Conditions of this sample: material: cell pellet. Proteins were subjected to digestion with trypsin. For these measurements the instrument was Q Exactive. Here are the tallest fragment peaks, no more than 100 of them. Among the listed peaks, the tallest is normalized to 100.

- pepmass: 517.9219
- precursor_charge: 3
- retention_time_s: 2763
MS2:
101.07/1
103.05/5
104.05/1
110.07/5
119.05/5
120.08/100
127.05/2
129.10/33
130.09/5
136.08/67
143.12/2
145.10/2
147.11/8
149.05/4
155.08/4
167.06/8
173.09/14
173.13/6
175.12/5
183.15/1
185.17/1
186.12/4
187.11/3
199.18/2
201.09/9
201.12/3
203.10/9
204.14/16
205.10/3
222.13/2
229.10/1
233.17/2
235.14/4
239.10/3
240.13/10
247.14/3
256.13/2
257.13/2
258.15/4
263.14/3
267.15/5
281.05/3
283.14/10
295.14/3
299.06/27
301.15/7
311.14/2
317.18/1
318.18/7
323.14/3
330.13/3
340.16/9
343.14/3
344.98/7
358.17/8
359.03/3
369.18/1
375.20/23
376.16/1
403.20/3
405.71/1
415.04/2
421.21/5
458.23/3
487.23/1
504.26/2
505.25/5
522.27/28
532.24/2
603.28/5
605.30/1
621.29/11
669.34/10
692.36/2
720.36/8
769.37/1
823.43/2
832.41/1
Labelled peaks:
- 147.11: y1
- 204.14: y2
- 318.18: y3
- 375.20: y4
- 522.27: y5
- 669.34: y6
- 201.09: b2
- 330.13: b3
- 458.23: b4
- 621.29: b5
- 720.36: b6
- 129.10: y1-H2O
- 130.09: y1-NH3
- 186.12: y2-H2O
- 187.11: y2-NH3
- 301.15: y3-NH3
- 358.17: y4-NH3
- 505.25: y5-NH3
- 603.28: b5-H2O
- 173.09: a2
- 692.36: a6
- 205.10: internal FG
- 229.10: internal GNG
- 235.14: internal YV-CO
- 240.13: internal EK-H2O
- 258.15: internal EK
- 263.14: internal YV
- 267.15: internal FF-CO
- 283.14: internal YF-CO
- 295.14: internal FF
- 311.14: internal YF
- 403.20: internal EKY-H2O
- 421.21: internal EKY
- 120.08: Imm-F
- 136.08: Imm-Y
Best candidate: AEEKYVYFFGNGK
Probability correct: 99%
Competing matches: none close
Calculated monoisotopic mass: 1550.7405 Da; Precursor mass error: +2.1 ppm; From protein: Pyruvate, phosphate dikinase (HMPREF9195_01459, A0AA87NQM2); Precursor neutral mass: 1550.744 Da; Residues whose order the peaks leave open: A1-E2